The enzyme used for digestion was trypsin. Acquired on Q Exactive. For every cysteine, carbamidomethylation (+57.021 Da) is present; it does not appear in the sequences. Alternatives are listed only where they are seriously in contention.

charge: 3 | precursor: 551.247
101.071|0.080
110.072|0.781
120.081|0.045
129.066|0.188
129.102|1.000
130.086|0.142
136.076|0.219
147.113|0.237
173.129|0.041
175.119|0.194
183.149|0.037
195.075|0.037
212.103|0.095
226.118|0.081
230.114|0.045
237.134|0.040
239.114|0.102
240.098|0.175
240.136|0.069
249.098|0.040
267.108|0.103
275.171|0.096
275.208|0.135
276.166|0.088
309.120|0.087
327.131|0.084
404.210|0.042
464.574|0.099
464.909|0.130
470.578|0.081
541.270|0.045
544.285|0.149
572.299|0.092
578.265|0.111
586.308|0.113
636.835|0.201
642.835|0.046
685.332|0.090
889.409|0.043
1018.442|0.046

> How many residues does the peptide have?
15 residues in total.

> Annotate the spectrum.
y1 +K	147.113
y3 +GA	275.171
y4 +E	404.210
y5 +H	541.270
y8 +YQG	889.409
y9 +E	1018.442
y10^2 +H	578.265
b2 +[-17.0265]-QQ	240.098
b3 +S	327.131
y1-H2O	129.102
y1-NH3	130.086
b3-H2O	309.120
a2	212.103
immonium Q	101.071
immonium H	110.072
immonium Y	136.076

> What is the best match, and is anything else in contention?
[-17.0265]-QQSAVHEYQGHEGAK
Estimated confidence: probable

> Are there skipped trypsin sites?
None present.

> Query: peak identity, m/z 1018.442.
The peak at m/z 1018.442 comes from y9, that is, the last 9 residues (EYQGHEGAK), charge 1+.